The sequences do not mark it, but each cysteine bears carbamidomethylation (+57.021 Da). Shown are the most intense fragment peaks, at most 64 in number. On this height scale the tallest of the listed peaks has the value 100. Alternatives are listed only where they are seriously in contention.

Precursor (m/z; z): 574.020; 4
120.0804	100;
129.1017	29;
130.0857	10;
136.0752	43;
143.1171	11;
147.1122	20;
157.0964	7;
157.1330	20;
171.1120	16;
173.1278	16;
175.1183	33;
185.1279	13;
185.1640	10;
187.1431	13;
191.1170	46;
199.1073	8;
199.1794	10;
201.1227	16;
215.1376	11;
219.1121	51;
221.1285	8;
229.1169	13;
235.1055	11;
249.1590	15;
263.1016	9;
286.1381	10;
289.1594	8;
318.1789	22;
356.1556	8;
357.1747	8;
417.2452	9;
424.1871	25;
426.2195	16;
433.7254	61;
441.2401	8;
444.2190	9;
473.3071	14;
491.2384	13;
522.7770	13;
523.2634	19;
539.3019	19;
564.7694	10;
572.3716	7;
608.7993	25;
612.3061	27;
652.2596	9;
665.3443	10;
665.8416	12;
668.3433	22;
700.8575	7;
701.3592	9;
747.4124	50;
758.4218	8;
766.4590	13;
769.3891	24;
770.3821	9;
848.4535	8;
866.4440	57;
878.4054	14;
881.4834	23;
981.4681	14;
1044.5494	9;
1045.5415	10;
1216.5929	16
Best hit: YIM[+15.9949]VPSGNMGVFDPTEIHNR (0.98)
Mods: oxidation on M3 | Chemical formula: C100H153N27O31S2 | Calculated mass: 2292.0667 Da | Cleavages seen: 11 of 19 | Protein match: Protein cornichon homolog 4 (CNIH4, Q9P003) | Species: Homo sapiens | Order not fixed by the main ion series: Y1-M3, V4-N8, M9-V11
Assignments:
- 175.1183: y1
- 289.1594: y2
- 426.2195: y3
- 539.3019: y4
- 668.3433: y5
- 769.3891: y6
- 866.4440: y7
- 433.7254: y7²⁺
- 981.4681: y8
- 491.2384: y8²⁺
- 564.7694: y9²⁺
- 424.1871: b3
- 878.4054: b8
- 249.1590: a2
- 129.1017: internal-GV-CO
- 157.0964: internal-GV
- 171.1120: internal-PT-CO
- 199.1073: internal-PT
- 235.1055: internal-FD-CO
- 263.1016: internal-FD
- 356.1556: internal-PSGN
- 120.0804: imm(F)
- 136.0752: imm(Y)

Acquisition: Sample species: Homo sapiens. Experimental condition: run type: fraction series; strain: HEK293; material: cells; dose: 1 mg peptide; fraction: 03. For digestion, trypsin was used. The fragments were produced by HCD.